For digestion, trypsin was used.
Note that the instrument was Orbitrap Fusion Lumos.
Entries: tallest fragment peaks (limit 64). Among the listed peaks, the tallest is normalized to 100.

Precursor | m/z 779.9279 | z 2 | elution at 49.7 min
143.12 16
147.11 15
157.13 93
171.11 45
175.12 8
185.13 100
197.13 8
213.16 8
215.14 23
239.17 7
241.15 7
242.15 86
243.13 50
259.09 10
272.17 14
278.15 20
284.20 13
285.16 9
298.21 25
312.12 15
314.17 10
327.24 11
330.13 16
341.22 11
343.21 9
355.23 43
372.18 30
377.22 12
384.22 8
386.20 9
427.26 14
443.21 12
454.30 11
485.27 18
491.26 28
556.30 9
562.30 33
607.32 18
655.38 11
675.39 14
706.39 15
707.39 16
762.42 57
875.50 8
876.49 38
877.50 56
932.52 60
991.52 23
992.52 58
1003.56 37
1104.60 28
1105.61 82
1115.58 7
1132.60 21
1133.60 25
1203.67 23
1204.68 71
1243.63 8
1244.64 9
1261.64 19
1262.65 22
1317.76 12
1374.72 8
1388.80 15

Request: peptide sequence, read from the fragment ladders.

The precursor sits at m/z 779.9279 with charge 2+, so the neutral mass is 1557.841 Da.

y ladder as read from the C-terminus, with water plus a proton (19.018) as the base:
y1 147.11: +128.09 = K
y2 278.15: +131.04 = M
y3 377.22: +99.07 = V
y4 491.26: +114.04 = N
y5 562.30: +71.04 = A
y6 675.39: +113.09 = L/I
y7 762.42: +87.03 = S
y8 875.50: +113.08 = L/I
y9 932.52: +57.02 = G
y10 1003.56: +71.04 = A
y11 1132.60: +129.04 = E
y12 1261.64: +129.04 = E
y13 1374.72: +113.08 = L/I
MH+ - last y ion: 184.13 = maybe A + L/I; order not shown

Series: b; read from: N-terminus; start: a proton (1.007):
b2 185.13: +184.12 = maybe A + L/I; order not shown
b3 298.21: +113.08 = L/I
b4 427.26: +129.05 = E
b5 556.30: +129.04 = E

So far the sequence reads <184.12>LEEAGLSLANVMK, with masses in place of the unread parts. L is written for L/I.

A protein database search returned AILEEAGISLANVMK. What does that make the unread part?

The gap of 184.12 is AI, calculated 184.121.
Peptide mass: 1557.844 Da (calculated).

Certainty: 0.99
Interpreted peaks: y1 = 147.11, a2 = 157.13, b2 = 185.13, y2 = 278.15, int ANV = 285.16, b3 = 298.21, int EEA-H2O = 312.12, int EEA = 330.13, int LEE = 372.18, y3 = 377.22, int SLAN = 386.20, b4 = 427.26, int LEEA = 443.21, y4 = 491.26, b5 = 556.30, y5 = 562.30, y6 = 675.39, y7 = 762.42, y8 = 875.50, y9 = 932.52, y10 = 1003.56, y11-NH3 = 1115.58, y11 = 1132.60, y11 13C = 1133.60, y12-H2O = 1243.63, y12-H2O 13C = 1244.64, y12 = 1261.64, y12 13C = 1262.65, y13 = 1374.72
Likely interfering peptide: AVAIVLDGLVYTAPR, charge 2, m/z 779.45; its peaks: b2 = 171.11, y1 = 175.12, b3 = 242.15, y2 = 272.17, y3 = 343.21, b4 = 355.23, b5 = 454.30, y5 = 607.32, y6 = 706.39, y8 = 876.49, y9 = 991.52, y10 = 1104.60, y11 = 1203.67